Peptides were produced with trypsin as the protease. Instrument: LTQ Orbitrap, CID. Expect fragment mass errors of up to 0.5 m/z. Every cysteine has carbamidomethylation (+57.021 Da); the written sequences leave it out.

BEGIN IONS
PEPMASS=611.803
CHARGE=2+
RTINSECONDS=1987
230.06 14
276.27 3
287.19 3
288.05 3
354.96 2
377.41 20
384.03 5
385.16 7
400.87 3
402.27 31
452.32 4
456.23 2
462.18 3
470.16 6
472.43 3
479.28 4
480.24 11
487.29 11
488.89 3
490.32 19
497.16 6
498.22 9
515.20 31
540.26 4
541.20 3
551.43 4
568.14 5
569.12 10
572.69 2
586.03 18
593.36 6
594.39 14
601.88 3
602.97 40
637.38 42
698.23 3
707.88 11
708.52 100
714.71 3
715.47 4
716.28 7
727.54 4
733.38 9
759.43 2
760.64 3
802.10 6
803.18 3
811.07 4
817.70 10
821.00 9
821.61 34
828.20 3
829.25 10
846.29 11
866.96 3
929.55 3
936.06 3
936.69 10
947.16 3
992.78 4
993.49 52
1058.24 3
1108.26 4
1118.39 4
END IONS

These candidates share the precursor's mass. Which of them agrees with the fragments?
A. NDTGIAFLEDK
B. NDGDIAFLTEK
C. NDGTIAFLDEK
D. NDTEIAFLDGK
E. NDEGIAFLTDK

Candidate B.

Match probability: 99%
Peak identities: 708.52 [y6] | 993.49 [y9] | 637.38 [y5] | 602.97 [precursor-H2O^2] | 821.61 [y7] | 515.20 [b5] | 402.27 [b4] | 377.41 [y3] | 490.32 [y4] | 586.03 [b6] | 230.06 [b2] | 846.29 [b8] | 487.29 [a5] | 569.12 [b6-NH3] | 829.25 [b8-NH3] | 936.69 [y8] | 733.38 [b7] | 498.22 [b5-NH3] | 385.16 [b4-NH3] | 716.28 [b7-NH3] | 384.03 [b4-H2O] | 568.14 [b6-H2O] | 715.47 [b7-H2O] | 276.27 [y2] | 287.19 [b3] | 929.55 [b9-H2O]